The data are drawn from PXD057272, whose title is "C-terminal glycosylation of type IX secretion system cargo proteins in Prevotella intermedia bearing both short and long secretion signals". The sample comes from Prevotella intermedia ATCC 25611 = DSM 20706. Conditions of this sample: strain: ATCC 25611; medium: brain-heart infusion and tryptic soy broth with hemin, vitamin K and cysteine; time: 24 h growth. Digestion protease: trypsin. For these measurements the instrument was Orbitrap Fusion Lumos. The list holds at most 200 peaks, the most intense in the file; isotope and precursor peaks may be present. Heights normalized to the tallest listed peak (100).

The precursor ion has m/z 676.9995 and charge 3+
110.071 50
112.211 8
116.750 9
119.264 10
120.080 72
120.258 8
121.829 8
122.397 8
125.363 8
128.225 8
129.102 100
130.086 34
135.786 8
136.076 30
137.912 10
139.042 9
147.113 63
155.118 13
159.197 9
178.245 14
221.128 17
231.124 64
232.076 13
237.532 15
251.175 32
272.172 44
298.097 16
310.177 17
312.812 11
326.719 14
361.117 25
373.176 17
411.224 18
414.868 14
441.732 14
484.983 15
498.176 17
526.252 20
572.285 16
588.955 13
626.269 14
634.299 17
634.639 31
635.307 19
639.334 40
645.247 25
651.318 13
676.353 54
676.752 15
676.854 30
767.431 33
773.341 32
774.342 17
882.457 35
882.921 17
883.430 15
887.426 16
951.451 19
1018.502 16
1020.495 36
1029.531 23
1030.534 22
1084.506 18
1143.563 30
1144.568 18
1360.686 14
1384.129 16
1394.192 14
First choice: KHC(+57.02)AEFLNFDKLDTYK (99%)
Modified residues: carbamidomethylation on C3; Formula: C92H137N23O27S; Calculated monoisotopic mass: 2027.9775 Da; Error: -0.4 ppm; Matched intensity: 51%; Cleavages seen: 12 of 15; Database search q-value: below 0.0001
Fragment annotation: 147.11 y1 +K, 310.18 y2 +Y, 411.22 y3 +T, 526.25 y4 +D, 639.33 y5 +L, 767.43 y6 +K, 882.46 y7 +D, 441.73 y7++, 1029.53 y8 +F, 1143.56 y9 +N, 572.29 y9++, 634.30 y15+++, 626.27 b5, 773.34 b6 +F, 129.10 y1-H2O, 130.09 y1-NH3, 361.12 internal C(+57.02)AE, 498.18 internal HC(+57.02)AE, 110.07 imm(H), 120.08 imm(F), 136.08 imm(Y), 634.64 y15+++ iso1, 774.34 b6 iso1, 1030.53 y8 iso1, 1144.57 y9 iso1